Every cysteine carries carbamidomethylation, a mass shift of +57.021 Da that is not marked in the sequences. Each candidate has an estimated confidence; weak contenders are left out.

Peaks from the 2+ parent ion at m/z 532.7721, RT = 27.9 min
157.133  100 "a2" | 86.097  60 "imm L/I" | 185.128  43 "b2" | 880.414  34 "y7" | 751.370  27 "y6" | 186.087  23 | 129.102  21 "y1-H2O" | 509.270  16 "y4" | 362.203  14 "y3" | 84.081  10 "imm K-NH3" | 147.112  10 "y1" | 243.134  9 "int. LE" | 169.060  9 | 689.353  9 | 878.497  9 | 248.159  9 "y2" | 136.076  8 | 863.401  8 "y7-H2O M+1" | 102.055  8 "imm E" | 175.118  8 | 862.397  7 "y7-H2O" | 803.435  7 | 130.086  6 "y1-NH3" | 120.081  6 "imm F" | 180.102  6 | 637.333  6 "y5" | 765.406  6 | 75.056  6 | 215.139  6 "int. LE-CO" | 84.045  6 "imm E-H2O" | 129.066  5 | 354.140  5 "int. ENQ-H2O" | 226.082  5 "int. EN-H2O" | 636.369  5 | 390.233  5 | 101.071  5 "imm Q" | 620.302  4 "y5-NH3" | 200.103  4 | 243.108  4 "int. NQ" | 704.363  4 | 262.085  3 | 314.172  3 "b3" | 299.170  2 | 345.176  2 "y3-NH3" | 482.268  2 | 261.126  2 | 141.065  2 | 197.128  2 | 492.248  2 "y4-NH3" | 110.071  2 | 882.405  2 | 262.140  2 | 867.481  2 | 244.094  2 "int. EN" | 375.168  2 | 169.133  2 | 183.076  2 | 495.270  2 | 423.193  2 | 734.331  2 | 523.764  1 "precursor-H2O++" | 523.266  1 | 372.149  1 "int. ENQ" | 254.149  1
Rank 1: ALENQFNTK
Confidence: firm
PTMs: none
Monoisotopic mass: 1063.5298 Da
Mass error: -0.2 ppm
Intensity explained: 75%
Bonds covered: 7 of 8
Observed mass: 1063.530 Da
Residues whose order the peaks leave open: A1-L2

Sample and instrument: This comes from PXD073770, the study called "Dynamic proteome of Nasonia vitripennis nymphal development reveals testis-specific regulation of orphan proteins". Derived from Nasonia vitripennis. The proteins underwent trypsin digestion. Spectrometer: Q Exactive HF.